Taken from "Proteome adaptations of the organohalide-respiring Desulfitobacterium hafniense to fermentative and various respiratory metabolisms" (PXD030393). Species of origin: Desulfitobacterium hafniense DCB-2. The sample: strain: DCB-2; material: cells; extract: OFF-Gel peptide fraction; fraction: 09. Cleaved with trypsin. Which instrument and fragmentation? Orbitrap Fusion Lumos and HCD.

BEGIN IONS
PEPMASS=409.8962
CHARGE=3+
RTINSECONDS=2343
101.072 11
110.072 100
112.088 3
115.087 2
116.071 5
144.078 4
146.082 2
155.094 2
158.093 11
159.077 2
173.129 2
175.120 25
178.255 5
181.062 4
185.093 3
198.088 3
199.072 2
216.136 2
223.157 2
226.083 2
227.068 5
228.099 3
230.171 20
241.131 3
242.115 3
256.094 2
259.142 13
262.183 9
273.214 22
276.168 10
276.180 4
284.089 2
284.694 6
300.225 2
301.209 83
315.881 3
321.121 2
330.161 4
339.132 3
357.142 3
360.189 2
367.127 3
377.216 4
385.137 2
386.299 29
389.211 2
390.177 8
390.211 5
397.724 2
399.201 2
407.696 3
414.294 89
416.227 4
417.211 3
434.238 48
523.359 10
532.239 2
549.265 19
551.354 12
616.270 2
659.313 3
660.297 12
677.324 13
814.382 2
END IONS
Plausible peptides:
1. (+229.16)-ALHQDGTTR | firm
PTMs: a TMT 6/10/11-plex tag on the N-terminus
Elemental formula: C48[13C]4H87N16[15N]O17
Theoretical neutral mass: 1226.6570 Da
Intensity explained: 84%
Cleavages seen: 8 of 8
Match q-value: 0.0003
Protein match: Transcriptional regulator, HxlR family (Dhaf_0014, B8FXX8)
Location: 42-50
Stretches of unproven order: none
Fragment annotation:
- immonium H, 110.072
- b2+, 414.294
- b1+, 301.209
- y4+, 434.238
- a2+, 386.299
- y1+, 175.120
- a1+, 273.214
- intact tag, 230.171
- y5+, 549.265
- y2-NH3+, 259.142
- y6+, 677.324
- y6-NH3+, 660.297
- b3+, 551.354
- immonium Q, 101.072
- y1-NH3+, 158.093
- y2+, 276.168
- a3+, 523.359
- y6-H2O++, 330.161
- y4-H2O+, 416.227
- y3+, 377.216
- b3++, 276.180
- y6-H2O+, 659.313
- y7++, 407.696
- immonium R-NH3, 112.088
- y4-NH3+, 417.211
- b5-NH3++, 389.211
- b5++, 397.724
- y5-NH3+, 532.239
- y7+, 814.382
- y3-NH3+, 360.189
- internal-GT, 159.077